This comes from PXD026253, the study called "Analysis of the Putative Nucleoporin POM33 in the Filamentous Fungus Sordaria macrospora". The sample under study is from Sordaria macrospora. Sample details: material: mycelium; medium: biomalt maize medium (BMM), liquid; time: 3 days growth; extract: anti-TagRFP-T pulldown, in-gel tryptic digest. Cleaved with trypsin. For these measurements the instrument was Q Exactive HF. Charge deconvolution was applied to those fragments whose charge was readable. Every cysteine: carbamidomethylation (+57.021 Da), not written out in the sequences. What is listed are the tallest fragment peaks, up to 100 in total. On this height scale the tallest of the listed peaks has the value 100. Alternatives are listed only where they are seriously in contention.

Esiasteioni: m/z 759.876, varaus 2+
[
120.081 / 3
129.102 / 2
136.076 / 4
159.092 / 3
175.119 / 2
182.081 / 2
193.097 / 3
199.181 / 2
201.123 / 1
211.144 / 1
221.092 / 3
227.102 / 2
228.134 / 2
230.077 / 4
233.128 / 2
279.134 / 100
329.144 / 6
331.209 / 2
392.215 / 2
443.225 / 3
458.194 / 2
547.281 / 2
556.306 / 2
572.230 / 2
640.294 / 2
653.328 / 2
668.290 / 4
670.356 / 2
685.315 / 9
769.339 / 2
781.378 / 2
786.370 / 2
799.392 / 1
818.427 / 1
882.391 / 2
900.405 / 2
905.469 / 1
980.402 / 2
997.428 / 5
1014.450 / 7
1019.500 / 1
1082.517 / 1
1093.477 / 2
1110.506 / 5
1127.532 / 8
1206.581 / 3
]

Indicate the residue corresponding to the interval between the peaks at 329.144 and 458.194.
A difference of 129.050 is observed; it matches glutamate (E), residue mass 129.043.

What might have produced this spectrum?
{"NDVENLTNNIIPY": "confident, 99%"}

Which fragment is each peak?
{"136.076": "imm. Y", "182.081": "y1", "211.144": "IP internal", "228.134": "NL internal", "230.077": "b2", "279.134": "y2", "329.144": "b3", "392.215": "y3", "443.225": "NLTN internal", "458.194": "b4", "572.230": "b5", "668.290": "b6-NH3", "685.315": "b6", "769.339": "b7-NH3", "786.370": "b7", "882.391": "b8-H2O", "900.405": "b8", "997.428": "b9-NH3", "1014.450": "b9", "1110.506": "b10-NH3", "1127.532": "b10"}

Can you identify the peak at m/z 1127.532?
m/z 1127.532: b10, the first 10 residues (NDVENLTNNI), charge 1+.